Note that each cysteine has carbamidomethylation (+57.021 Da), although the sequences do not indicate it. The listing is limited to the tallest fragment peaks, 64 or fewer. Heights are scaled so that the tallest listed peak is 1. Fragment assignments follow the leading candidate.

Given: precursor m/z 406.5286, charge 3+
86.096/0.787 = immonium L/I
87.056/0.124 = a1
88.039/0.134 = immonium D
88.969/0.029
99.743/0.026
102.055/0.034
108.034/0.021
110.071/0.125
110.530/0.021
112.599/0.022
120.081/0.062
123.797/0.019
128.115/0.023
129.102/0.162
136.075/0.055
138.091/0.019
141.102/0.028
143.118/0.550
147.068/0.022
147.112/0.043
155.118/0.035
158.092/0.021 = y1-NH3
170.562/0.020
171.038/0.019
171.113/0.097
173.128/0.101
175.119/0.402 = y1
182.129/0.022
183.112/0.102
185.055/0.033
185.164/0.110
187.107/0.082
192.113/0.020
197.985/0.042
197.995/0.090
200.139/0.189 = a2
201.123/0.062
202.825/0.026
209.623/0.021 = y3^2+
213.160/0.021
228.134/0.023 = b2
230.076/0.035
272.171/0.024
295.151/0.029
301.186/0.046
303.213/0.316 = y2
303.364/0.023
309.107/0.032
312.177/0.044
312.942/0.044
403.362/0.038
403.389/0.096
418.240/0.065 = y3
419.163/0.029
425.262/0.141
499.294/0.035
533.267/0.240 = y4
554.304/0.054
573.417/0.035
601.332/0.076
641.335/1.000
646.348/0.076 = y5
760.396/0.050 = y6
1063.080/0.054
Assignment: NLDDNIDDKR - 0.99
PTMs: none
Formula: C48H80N16O21
Calculated mass: 1216.5684 Da
Explained intensity: 38%
From protein: Polyadenylate-binding protein (G4VQ61)
Protein positions: 302-311
Protein's organism: Schistosoma mansoni

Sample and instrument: The material is from Schistosoma mansoni. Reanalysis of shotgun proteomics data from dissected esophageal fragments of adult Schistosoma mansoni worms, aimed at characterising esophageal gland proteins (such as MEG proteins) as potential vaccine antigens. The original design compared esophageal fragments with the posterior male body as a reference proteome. Sample conditions: material: esophageal fragment of adult worm; time: adult, 45 days after mouse infection. The proteins had been digested by trypsin. The mass spectrometer was Q Exactive HF.